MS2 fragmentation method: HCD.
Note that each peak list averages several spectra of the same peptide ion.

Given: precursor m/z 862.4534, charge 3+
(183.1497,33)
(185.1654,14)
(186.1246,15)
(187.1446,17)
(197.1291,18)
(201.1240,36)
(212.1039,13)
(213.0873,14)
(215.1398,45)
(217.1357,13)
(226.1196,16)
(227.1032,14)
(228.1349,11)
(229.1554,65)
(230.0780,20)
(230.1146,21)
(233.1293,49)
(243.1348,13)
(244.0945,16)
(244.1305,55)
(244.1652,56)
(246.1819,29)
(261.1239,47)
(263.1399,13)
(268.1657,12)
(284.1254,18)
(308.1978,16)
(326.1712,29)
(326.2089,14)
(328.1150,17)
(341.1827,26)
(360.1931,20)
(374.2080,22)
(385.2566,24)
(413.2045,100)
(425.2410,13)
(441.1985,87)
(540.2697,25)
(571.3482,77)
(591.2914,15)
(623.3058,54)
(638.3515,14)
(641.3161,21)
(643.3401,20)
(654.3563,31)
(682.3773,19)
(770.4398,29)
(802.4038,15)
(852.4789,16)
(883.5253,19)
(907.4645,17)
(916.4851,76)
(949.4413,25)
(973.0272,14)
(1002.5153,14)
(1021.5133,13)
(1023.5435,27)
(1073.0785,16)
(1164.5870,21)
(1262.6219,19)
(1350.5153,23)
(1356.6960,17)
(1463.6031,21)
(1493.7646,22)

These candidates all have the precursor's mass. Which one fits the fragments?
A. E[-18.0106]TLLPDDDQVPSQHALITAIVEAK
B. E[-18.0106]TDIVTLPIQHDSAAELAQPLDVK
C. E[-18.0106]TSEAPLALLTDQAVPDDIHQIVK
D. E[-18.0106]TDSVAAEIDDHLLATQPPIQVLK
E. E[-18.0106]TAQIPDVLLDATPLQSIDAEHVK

Option: B; peptide: E[-18.0106]TDIVTLPIQHDSAAELAQPLDVK.

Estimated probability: 0.99
Assignments: {"y2 +VK": 246.1819, "y5 +PLD": 571.3482, "y7 +AQ": 770.4398, "y8 +L": 883.5253, "y13": 1356.6960, "y14 +H": 1493.7646, "y17^2+ +PIQ": 916.4851, "y18^2+ +L": 973.0272, "y19^2+ +T": 1023.5435, "y20^2+ +V": 1073.0785, "b2 +E[-18.0106]T": 213.0873, "b3 +D": 328.1150, "b4 +I": 441.1985, "b5 +V": 540.2697, "b6 +T": 641.3161, "y2-NH3": 229.1554, "y6-NH3": 682.3773, "y15-H2O^2+": 802.4038, "b6-H2O": 623.3058, "a4": 413.2045, "internal SAA-H2O": 212.1039, "internal SAA": 230.1146, "internal PLD": 326.1712, "internal PLDV": 425.2410, "internal PIQHD": 591.2914}